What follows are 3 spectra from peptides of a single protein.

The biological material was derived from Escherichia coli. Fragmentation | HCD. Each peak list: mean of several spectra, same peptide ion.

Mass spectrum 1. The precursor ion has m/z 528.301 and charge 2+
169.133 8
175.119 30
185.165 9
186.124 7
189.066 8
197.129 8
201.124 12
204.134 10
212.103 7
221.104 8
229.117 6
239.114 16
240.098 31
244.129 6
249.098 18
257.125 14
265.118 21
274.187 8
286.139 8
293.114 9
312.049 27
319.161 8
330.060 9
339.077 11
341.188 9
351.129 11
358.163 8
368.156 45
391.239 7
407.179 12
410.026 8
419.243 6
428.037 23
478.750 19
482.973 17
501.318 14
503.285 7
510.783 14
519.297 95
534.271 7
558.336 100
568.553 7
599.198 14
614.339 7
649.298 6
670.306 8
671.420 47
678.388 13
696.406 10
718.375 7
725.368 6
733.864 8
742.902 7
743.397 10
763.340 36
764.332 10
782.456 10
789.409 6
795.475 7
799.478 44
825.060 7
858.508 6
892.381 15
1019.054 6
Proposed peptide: QQQLGGGIVR [0.99]
Interpreted peaks:
175.119  y1+
274.187  y2+
501.318  y5+
558.336  y6+
671.420  y7+
799.478  y8+
257.125  b2+
782.456  y8-NH3+
239.114  b2-H2O+
240.098  b2-NH3+
368.156  b3-NH3+
519.297  prec-H2O++

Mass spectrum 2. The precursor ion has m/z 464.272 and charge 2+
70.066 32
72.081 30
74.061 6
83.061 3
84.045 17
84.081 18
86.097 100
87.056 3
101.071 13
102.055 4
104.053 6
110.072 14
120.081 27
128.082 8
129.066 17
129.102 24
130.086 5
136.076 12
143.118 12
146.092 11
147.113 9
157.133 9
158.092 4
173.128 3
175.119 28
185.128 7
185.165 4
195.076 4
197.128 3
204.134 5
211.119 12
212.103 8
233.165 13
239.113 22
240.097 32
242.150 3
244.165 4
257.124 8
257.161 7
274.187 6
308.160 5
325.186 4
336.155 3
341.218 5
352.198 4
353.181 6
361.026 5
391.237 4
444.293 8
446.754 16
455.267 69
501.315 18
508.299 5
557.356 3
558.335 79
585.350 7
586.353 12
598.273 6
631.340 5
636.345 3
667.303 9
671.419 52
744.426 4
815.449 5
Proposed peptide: QQLGGGIVR [0.99]
Interpreted peaks:
175.119  y1+
274.187  y2+
444.293  y4+
501.315  y5+
558.335  y6+
671.419  y7+
257.124  b2+
158.092  y1-NH3+
257.161  y2-NH3+
239.113  b2-H2O+
240.097  b2-NH3+
352.198  b3-H2O+
353.181  b3-NH3+
636.345  b7-H2O+
101.071  a1+
455.267  prec-H2O++
242.150  QL internal
72.081  immonium V
84.045  immonium Q-NH3
86.097  immonium L/I

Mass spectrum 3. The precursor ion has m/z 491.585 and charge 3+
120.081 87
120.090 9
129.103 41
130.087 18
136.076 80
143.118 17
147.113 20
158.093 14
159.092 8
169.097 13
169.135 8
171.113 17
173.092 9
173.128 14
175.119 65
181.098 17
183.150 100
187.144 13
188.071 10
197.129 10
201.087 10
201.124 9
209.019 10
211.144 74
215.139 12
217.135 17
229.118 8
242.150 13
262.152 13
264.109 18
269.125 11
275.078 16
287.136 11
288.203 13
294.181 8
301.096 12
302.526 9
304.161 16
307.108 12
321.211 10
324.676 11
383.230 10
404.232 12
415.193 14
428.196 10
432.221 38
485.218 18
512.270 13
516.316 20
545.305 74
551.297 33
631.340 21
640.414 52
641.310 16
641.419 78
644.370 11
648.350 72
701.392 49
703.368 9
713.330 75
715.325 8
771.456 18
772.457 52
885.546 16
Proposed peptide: PTLAEEMGVLQER [0.99]
Interpreted peaks:
175.119  y1+
304.161  y2+
432.221  y3+
545.305  y4+
644.370  y5+
701.392  y6+
383.230  b4+
512.270  b5+
641.310  b6+
158.093  y1-NH3+
287.136  y2-NH3+
415.193  y3-NH3+
181.098  b2-H2O+
294.181  b3-H2O+
171.113  a2+

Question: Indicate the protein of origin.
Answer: ATP synthase subunit beta (atpD, P0ABB4).

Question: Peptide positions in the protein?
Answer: QQQLGGGIVR (44-53), QQLGGGIVR (45-53), PTLAEEMGVLQER (270-282).

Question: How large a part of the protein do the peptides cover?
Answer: Together they cover 23 out of 460 residues (5%).